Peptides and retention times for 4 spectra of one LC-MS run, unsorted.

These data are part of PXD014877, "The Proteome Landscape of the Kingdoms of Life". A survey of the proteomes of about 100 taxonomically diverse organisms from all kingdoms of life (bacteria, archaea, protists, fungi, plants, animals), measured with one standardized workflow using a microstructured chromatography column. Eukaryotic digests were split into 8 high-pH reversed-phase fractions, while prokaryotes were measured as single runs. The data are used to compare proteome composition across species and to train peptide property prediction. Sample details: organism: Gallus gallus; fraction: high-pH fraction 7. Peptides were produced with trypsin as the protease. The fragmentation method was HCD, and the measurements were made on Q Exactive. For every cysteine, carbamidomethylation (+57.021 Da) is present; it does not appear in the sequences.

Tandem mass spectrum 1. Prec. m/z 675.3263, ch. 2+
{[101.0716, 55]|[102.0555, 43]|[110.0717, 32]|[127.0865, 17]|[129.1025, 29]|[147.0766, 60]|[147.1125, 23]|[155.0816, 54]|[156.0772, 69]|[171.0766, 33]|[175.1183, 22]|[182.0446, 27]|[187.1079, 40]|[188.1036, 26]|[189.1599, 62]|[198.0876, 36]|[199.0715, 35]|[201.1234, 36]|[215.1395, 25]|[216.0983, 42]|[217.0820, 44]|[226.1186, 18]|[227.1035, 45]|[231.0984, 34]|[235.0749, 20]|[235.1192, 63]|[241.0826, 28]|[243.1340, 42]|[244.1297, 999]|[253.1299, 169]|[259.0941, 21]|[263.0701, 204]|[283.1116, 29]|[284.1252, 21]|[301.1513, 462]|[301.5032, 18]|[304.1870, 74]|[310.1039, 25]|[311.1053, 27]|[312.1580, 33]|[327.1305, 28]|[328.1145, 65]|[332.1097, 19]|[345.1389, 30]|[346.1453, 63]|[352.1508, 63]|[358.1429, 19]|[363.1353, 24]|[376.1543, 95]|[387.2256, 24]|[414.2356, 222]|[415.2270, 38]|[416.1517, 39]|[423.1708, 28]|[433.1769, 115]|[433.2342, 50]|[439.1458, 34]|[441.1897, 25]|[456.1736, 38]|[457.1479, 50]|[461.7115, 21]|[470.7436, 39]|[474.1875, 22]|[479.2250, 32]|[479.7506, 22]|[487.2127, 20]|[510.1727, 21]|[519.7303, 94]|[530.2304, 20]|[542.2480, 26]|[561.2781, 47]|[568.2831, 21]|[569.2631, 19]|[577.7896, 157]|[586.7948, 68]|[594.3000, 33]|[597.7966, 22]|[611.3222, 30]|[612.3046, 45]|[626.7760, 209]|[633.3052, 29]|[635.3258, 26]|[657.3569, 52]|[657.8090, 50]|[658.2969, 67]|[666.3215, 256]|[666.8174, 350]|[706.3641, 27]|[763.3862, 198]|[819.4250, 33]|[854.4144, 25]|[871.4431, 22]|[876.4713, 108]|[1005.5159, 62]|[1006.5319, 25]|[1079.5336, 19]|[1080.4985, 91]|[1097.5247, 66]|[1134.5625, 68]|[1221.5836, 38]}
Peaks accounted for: 666.8174 p-NH3^2 | 666.3215 p-H2O^2 | 763.3862 y7 | 253.1299 y2 | 876.4713 y8 | 1080.4985 b10-NH3 | 156.0772 y1 | 1134.5625 y10 | 1097.5247 b10 | 328.1145 b3-NH3 | 235.1192 y2-H2O | 1005.5159 y9 | 101.0716 a1 | 102.0555 imm E | 216.0983 b2 | 1221.5836 y11 | 456.1736 b4-H2O | 198.0876 b2-H2O | 199.0715 b2-NH3 | 110.0717 imm H | 479.2250 y4 | 345.1389 b3 | 327.1305 b3-H2O | 706.3641 y6 | 188.1036 a2 | 635.3258 y5 | 854.4144 b8-NH3 | 474.1875 b4 | 597.7966 b11^2 | 569.2631 b5-H2O
Likeliest peptide: QSEELGARPEPH (secure)
Elution time: 38.2 minutes

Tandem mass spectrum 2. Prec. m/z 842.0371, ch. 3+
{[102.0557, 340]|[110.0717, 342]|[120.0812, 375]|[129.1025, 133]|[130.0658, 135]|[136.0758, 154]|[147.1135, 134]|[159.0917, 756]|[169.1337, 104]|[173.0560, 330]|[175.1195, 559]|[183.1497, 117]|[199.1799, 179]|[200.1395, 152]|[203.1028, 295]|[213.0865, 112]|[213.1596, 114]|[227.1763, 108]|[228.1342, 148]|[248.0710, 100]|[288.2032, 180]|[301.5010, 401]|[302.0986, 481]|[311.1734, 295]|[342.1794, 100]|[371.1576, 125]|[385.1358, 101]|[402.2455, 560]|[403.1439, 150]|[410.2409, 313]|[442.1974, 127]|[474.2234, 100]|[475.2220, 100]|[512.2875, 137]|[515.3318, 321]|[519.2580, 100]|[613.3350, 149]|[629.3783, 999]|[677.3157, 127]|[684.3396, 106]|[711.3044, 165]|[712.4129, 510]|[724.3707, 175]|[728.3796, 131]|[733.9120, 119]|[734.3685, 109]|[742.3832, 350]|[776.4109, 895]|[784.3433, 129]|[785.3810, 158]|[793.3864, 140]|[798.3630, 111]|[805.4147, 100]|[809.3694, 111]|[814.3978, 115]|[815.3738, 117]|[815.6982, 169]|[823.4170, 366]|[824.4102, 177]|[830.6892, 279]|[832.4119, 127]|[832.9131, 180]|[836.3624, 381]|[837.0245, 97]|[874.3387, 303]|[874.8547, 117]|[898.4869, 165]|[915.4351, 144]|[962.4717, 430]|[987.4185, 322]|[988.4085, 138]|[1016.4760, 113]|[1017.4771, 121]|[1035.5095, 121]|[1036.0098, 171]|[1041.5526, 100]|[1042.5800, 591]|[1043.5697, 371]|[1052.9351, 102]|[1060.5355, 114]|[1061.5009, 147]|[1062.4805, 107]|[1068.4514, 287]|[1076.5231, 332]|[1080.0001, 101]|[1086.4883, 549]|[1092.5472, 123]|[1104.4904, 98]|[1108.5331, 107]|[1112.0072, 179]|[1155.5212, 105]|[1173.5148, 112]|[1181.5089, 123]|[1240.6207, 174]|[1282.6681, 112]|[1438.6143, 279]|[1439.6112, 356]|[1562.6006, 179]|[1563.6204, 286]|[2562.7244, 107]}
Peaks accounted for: 629.3783 y5 | 776.4109 y6 | 159.0917 imm W | 402.2455 y3 | 175.1195 y1 | 1086.4883 b10 | 712.4129 y6-CH4SO | 302.0986 b3 | 836.3624 p-NH3^3 | 1439.6112 y11 iso1 | 110.0717 imm H | 102.0557 imm E | 1076.5231 y8 | 173.0560 b2 | 987.4185 b9 | 515.3318 y4 | 874.3387 b8 | 1438.6143 y11 | 288.2032 y2 | 1562.6006 b14 | 1112.0072 y18^2 | 898.4869 y7-CH4SO | 711.3044 y11-NH3^2 | 136.0758 imm Y | 200.1395 internal NI-CO | 403.1439 b4 | 228.1342 internal NI | 874.8547 b15^2 | 213.1596 internal LV | 1173.5148 b11 | 1155.5212 b11-H2O | 1052.9351 b18-H2O^2 | 385.1358 b4-H2O | 248.0710 internal SC | 342.1794 internal NIN
Likeliest peptide: N[Deamidated]GETYNGHLVSCDNWM[Oxidation]NINLR (secure)
Elution time: 130.6 minutes

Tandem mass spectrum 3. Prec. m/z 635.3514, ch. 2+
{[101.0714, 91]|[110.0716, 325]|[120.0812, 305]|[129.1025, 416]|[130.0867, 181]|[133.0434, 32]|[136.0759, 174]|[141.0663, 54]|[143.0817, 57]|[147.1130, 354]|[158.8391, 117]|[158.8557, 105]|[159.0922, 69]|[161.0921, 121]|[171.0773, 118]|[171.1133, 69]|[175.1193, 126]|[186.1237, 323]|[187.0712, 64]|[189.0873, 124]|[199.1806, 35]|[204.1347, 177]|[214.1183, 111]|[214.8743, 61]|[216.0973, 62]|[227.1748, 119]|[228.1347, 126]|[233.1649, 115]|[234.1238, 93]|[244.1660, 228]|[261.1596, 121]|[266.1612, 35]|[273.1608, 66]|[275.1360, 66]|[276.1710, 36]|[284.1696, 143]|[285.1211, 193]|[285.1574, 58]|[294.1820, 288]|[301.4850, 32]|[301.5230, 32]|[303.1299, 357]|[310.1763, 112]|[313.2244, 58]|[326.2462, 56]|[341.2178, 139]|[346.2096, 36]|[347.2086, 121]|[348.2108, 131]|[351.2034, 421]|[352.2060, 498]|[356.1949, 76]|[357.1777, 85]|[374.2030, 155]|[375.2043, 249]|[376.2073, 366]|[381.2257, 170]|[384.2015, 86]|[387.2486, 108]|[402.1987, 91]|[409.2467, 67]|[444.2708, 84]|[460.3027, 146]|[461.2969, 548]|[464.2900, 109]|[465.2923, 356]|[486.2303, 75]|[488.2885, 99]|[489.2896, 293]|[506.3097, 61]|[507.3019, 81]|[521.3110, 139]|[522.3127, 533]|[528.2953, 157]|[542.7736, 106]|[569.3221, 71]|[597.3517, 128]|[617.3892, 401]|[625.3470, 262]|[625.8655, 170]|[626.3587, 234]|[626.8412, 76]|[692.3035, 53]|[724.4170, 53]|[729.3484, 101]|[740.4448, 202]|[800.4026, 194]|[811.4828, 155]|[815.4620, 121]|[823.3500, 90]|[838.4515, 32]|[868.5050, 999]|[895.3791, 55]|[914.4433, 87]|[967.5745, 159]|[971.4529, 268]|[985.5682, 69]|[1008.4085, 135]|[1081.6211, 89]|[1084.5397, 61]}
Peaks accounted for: 868.5050 y8 | 129.1025 y1-H2O | 303.1299 b3 | 147.1130 y1 | 110.0716 imm H | 120.0812 imm F | 244.1660 y2 | 740.4448 y6 | 285.1211 b3-H2O | 130.0867 y1-NH3 | 381.2257 y3 | 967.5745 y9 | 528.2953 y4 | 374.2030 a4 | 811.4828 y7 | 341.2178 internal VGAI | 228.1347 internal VGA | 189.0873 b2 | 161.0921 a2 | 171.0773 b2-H2O | 402.1987 b4 | 1081.6211 y10 | 384.2015 internal VFH | 626.8412 p-NH3^2 | 275.1360 a3
Likeliest peptide: STNVGAIVFHPK (secure)
Elution time: 89.2 minutes

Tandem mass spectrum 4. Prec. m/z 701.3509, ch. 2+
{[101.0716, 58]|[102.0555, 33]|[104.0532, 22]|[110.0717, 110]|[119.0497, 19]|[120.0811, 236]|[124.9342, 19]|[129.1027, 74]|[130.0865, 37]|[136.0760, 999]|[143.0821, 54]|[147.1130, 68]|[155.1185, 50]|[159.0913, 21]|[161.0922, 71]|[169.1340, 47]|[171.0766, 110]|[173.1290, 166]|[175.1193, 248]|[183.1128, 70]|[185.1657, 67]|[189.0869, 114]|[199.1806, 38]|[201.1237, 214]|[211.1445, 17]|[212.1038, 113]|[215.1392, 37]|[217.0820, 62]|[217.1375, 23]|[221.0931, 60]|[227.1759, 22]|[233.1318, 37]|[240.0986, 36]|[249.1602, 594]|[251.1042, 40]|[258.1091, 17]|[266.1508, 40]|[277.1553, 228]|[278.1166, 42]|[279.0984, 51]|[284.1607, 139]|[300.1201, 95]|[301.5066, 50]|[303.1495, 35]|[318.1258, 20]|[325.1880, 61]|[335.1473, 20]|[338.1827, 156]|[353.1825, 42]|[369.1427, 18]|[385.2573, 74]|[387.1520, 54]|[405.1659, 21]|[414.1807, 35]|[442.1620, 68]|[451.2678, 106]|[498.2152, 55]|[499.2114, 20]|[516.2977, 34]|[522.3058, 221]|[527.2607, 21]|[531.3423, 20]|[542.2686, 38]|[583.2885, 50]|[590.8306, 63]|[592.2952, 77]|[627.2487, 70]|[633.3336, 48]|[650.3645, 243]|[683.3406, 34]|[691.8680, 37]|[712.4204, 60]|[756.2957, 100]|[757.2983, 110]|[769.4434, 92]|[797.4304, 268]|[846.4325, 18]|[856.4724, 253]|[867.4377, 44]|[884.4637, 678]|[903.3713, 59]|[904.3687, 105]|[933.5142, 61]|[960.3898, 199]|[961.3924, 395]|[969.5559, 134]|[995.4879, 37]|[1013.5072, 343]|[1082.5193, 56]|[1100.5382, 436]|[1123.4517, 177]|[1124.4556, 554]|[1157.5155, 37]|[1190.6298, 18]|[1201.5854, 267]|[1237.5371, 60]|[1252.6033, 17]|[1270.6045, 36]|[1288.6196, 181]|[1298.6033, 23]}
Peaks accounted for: 136.0760 imm Y | 884.4637 y7 | 249.1602 internal LY-CO | 1100.5382 y9 | 1013.5072 y8 | 797.4304 y6 | 1201.5854 y10 | 175.1193 y1 | 650.3645 y5 | 120.0811 imm F | 277.1553 internal LY | 522.3058 y4 | 201.1237 b2 | 1288.6196 y11 | 173.1290 a2 | 338.1827 y2 | 284.1607 b3-H2O | 189.0869 internal ST | 171.0766 internal ST-H2O | 451.2678 y3 | 592.2952 y10-H2O^2 | 161.0922 internal ST-CO | 183.1128 b2-H2O | 217.0820 internal SE | 101.0716 imm Q | 1082.5193 y9-H2O | 633.3336 y5-NH3 | 867.4377 y7-NH3 | 995.4879 y8-H2O | 1270.6045 y11-H2O | 102.0555 imm E
Likeliest peptide: LSTSESFQALYR (secure)
Elution time: 110.0 minutes